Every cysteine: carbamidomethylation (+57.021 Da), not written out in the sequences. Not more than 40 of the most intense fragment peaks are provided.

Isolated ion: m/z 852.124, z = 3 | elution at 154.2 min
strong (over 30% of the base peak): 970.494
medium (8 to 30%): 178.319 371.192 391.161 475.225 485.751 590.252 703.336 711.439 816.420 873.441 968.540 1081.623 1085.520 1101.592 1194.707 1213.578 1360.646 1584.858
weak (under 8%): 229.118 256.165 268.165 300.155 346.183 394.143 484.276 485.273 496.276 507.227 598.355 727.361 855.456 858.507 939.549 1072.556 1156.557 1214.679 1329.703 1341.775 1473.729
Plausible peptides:
  AAIDLGADKLLLFGADPGLIDENGR (prob. 99%)
Formula: C113H184N30O37 | Monoisotopic mass: 2553.3439 Da | Intensity explained: 86% | Precursor neutral mass: 2553.350 Da
Fragment annotation:
346.183,y3
475.225,y4
590.252,y5
703.336,y6
816.420,y7
873.441,y8
970.494,y9
485.751,y9²⁺
1085.520,y10
1156.557,y11
1213.578,y12
1360.646,y13
1473.729,y14
256.165,b3
371.192,b4
484.276,b5
727.361,b8
855.456,b9
968.540,b10
1081.623,b11
1194.707,b12
1341.775,b13
1584.858,b16
229.118,int. ID
268.165,int. PGL
300.155,int. AID
391.161,int. FGAD
496.276,int. PGLID

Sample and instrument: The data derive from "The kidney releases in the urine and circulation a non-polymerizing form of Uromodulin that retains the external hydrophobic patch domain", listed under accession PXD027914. Sample details: organism: Homo sapiens; method: Orbitrap Fusion Lumos, trypsin digest, EThcD. Digestion enzyme: trypsin. Fragmentation by HCD.